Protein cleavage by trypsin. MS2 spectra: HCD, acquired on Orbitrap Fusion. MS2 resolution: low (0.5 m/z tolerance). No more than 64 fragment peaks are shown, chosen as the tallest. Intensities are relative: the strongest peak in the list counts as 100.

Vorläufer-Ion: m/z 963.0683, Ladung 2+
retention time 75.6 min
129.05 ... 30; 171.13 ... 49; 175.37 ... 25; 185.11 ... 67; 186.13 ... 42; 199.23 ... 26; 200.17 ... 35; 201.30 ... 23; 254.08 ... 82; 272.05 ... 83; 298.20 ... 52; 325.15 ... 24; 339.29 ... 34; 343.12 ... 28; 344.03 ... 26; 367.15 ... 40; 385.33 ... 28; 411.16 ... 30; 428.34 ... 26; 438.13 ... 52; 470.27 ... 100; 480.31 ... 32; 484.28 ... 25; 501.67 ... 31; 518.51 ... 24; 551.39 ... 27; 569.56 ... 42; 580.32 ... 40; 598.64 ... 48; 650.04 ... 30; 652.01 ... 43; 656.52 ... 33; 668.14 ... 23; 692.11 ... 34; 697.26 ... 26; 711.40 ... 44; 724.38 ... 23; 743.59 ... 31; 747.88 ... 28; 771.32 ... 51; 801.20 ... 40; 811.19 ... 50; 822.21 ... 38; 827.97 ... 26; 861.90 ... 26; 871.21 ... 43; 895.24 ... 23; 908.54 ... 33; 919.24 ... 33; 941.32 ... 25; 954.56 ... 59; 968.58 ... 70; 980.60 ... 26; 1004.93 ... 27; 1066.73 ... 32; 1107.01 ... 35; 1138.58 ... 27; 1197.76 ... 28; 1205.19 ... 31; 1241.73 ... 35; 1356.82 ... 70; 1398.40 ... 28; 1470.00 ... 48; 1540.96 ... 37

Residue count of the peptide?
19 residues in total.

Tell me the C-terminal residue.
The residue is lysine (K).

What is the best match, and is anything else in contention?
LASIALDGTDVASIKPLLK
Posterior probability: 0.99

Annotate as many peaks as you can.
{"129.05": "y1-H2O", "185.11": "b2", "254.08": "b3-H2O", "272.05": "b3", "367.15": "b4-H2O", "385.33": "b4", "428.34": "a5", "470.27": "y4", "551.39": "b6-H2O", "569.56": "b6", "580.32": "y5-H2O", "598.64": "y5", "711.40": "y6", "724.38": "b8-NH3", "771.32": "y15++", "827.97": "y16++", "871.21": "y17++", "968.58": "y9", "1241.73": "y12", "1356.82": "y13", "1470.00": "y14", "1540.96": "y15"}

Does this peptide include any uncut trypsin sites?
None were missed.

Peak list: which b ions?
b2, b3, b4 and b6.

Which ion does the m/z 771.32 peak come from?
Assignment for m/z 771.32: y15++, i.e. the last 15 residues (ALDGTDVASIKPLLK), charge 2+.